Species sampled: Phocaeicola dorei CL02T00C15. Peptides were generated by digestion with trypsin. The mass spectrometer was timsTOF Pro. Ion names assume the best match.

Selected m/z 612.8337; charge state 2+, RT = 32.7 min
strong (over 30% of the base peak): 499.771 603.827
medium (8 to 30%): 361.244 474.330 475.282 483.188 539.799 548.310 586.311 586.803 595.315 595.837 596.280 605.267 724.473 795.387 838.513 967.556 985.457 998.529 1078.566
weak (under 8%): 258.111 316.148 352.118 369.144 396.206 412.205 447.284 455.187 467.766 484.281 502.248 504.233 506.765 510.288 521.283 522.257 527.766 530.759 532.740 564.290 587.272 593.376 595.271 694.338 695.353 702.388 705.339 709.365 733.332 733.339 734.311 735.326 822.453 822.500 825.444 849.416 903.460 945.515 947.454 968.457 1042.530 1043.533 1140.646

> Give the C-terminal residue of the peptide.
Lysine, i.e. K.

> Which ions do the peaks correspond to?
y3	361.244
y4	474.330
y6	724.473
y7	838.513
y8	967.556
y8 2+	484.281
y9 2+	548.310
b2	258.111
y5-H2O	593.376
y9-NH3 2+	539.799
b3-H2O	369.144
b4-H2O	483.188
b6-H2O	733.332
b6-NH3	734.311
b8-H2O	947.454
precursor-H2O 2+	603.827

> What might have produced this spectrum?
EQENLHLTLK
Estimated confidence: almost certain

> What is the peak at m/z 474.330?
m/z 474.330 is labelled y4, which refers to the last 4 residues (LTLK), charge 1+.

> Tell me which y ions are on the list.
y3, y4, y6, y7, y8 and y9.

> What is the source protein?
Riboflavin synthase (CE91St7_31670, A0A076J343), residues 18 to 27; number of other genes with the same peptide: 1.

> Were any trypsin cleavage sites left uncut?
Zero missed sites.